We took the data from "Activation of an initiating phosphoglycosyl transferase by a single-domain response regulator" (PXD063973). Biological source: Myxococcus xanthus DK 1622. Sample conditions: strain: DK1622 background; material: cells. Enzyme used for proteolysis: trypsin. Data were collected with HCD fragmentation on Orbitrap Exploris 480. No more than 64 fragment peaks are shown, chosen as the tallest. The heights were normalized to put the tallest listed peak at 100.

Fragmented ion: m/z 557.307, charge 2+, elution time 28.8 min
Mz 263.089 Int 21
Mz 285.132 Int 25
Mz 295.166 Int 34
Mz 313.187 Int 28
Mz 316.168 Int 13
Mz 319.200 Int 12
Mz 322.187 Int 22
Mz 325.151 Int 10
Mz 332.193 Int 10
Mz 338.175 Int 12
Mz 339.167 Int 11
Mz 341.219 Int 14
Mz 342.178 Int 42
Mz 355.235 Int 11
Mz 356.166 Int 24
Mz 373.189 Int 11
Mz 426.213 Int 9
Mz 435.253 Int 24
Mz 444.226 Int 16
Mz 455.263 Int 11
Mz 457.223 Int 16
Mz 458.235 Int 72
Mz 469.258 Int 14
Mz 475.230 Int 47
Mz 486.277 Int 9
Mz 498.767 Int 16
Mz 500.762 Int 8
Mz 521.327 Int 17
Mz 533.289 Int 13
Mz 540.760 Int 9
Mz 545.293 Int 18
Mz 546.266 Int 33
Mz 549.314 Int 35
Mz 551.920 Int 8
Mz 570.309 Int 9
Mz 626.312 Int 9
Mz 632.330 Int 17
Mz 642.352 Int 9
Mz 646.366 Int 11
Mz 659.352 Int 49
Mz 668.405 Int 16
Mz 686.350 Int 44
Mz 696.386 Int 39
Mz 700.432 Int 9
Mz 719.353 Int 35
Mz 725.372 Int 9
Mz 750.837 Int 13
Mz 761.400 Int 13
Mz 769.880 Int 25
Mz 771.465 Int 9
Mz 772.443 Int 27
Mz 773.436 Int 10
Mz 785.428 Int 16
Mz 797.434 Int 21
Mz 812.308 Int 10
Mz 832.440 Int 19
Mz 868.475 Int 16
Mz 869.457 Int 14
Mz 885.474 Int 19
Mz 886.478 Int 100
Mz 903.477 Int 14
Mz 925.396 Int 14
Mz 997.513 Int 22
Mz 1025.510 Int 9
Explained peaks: 338.175 (y3); 475.230 (y4); 546.266 (y5); 659.352 (y6); 772.443 (y7); 886.478 (y8); 342.178 (b3); 455.263 (b4); 457.223 (y4-H2O); 868.475 (y8-H2O); 869.457 (y8-NH3); 997.513 (y9-NH3); 498.767 (y9-H2O^2+); 325.151 (b3-NH3); 322.187 (internal-LAH); 341.219 (internal-NIL); 469.258 (internal-LAHF)
Candidate peptides:
1) VQNILAHFTA, 99%
PTMs: none
Chemical formula: C51H80N14O14
Matched intensity: 36%
From protein: Tetratricopeptide repeat protein (MXAN_4959, Q1D2K8)
Observed mass: 1112.599 Da
Stretches of unproven order: V1-Q2, F8-A10